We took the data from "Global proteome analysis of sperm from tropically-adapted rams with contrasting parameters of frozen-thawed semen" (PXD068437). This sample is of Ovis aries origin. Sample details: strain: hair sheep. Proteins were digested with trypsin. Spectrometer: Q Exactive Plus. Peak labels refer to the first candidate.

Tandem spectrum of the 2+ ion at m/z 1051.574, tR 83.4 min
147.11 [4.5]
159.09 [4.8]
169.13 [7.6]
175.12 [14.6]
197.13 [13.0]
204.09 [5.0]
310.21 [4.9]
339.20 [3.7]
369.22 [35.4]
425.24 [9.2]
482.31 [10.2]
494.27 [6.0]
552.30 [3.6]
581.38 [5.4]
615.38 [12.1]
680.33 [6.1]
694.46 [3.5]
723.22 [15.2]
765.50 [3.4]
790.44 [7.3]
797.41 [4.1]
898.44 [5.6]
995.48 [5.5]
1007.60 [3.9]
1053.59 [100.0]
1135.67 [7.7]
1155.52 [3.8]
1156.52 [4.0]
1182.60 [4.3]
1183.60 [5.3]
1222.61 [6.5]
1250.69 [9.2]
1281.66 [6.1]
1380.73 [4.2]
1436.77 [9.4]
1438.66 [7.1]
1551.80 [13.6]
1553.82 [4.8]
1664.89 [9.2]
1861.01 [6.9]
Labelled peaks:
imm(W): 159.09
y1: 175.12
int PVL: 310.21
b4: 339.20
y3: 369.22
int PVLD: 425.24
y4: 482.31
y5: 581.38
y6: 694.46
y7: 765.50
y9: 1007.60
y10: 1135.67
y11: 1250.69
y12: 1436.77
y13: 1551.80
y14: 1664.89
y16: 1861.01
Match: AAVPVLDWDQNQALVLPPR (confident)
Modified residues: none
Formula: C96H152N26O27
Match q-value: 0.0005
Neutral mass: 2101.133 Da
Termini: one end was not made by the enzyme
Residues the ladder does not order: A1-V3, N11-Q12